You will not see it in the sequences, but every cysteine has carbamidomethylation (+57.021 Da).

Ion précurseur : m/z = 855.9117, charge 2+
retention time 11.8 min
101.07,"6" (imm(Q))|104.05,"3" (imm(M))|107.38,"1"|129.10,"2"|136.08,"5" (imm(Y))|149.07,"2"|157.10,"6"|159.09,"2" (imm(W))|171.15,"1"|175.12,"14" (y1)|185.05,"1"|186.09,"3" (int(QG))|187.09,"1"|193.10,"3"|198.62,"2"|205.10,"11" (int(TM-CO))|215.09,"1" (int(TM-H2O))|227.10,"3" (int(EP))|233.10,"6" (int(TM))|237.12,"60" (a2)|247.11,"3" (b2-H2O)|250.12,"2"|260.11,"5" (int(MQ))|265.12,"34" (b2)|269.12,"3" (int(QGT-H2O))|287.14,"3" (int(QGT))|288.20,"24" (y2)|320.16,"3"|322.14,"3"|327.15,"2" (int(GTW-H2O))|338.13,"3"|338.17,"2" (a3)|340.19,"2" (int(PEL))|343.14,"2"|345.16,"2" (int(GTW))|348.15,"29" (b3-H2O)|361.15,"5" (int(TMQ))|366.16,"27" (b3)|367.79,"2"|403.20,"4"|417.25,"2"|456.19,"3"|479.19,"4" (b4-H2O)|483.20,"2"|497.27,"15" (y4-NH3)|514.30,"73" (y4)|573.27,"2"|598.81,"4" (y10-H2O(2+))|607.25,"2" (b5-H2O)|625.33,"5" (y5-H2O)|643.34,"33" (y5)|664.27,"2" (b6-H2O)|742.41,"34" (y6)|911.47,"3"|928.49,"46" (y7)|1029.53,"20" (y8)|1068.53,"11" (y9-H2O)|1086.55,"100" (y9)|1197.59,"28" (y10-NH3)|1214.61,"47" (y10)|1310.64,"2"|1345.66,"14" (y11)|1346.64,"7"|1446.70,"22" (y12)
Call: TYTMQGTWVEPELR - 99%
Precursor mass error: +0.3 ppm
Share of listed intensity explained: 92%
Cleavages seen: 11 of 13
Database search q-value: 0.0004
Observed mass: 1709.809 Da
Residues whose order the peaks leave open: T1-Y2, P11-E12

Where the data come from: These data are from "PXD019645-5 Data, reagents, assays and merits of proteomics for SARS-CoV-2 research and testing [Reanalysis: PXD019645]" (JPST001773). The protease here was trypsin. The mass spectrometer used for acquisition was Orbitrap Fusion Lumos.